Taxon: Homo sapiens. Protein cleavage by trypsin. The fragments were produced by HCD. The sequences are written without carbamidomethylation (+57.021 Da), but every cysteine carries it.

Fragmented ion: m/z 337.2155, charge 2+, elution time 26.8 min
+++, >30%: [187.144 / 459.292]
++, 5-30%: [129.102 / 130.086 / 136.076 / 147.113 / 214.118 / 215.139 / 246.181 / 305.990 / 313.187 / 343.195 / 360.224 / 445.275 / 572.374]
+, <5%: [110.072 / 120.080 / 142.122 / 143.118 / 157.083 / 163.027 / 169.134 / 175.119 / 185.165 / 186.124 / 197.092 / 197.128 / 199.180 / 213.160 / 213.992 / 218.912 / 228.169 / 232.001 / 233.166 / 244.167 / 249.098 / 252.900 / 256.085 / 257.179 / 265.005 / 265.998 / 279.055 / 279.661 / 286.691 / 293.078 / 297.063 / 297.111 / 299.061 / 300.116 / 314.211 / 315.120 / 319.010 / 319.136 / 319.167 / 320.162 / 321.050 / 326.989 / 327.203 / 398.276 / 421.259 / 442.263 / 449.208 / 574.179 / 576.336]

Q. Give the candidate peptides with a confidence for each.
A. TLVNVK
How sure: fairly confident

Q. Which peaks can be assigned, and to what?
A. 129.102 y1-H2O, 130.086 y1-NH3, 147.113 y1, 185.165 int(LV-CO), 186.124 int(VN-CO), 187.144 a2, 197.128 b2-H2O, 213.160 int(LV), 214.118 int(VN), 215.139 b2, 228.169 y2-H2O, 246.181 y2, 286.691 y5++, 313.187 int(VNV), 314.211 b3, 327.203 int(LVN), 343.195 y3-NH3, 360.224 y3, 442.263 y4-NH3, 459.292 y4, 572.374 y5

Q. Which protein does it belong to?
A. cGMP-dependent protein kinase 1 (PRKG1, Q13976), residues 183 to 188; the same sequence is also encoded elsewhere (other genes: 1).

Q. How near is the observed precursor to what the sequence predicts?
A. The computed m/z is 337.2158; the error is therefore -0.9 ppm.

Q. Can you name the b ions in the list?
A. b2 and b3.